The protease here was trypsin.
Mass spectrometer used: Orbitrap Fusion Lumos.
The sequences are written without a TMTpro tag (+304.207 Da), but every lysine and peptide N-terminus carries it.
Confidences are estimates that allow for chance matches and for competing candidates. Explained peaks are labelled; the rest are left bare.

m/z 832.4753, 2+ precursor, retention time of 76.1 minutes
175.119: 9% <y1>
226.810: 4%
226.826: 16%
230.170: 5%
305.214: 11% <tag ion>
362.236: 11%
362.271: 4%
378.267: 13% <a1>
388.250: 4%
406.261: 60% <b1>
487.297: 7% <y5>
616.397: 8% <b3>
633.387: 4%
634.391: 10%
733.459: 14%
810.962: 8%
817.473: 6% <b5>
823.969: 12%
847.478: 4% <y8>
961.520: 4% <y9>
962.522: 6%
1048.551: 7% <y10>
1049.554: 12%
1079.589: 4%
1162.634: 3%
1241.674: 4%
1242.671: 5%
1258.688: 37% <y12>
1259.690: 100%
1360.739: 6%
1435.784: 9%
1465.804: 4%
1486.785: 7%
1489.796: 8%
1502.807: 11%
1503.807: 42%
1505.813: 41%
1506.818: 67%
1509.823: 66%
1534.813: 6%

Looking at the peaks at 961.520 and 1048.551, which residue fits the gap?
The spacing of 87.031 matches serine (S), whose residue mass is 87.032.

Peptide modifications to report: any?
No.

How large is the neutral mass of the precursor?
1662.936 Da, calculated as (m/z − 1.00728) × 2.

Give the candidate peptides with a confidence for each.
TPLSNFNVGAIAR - almost certain

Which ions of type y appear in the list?
y1, y5, y8, y9, y10 and y12.

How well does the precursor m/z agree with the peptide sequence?
By calculation the m/z is 832.4762, which means an error of -1.0 ppm.

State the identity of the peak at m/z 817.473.
That's b5 at m/z 817.473, in other words the first 5 residues (TPLSN), charge 1+.

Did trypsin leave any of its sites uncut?
None.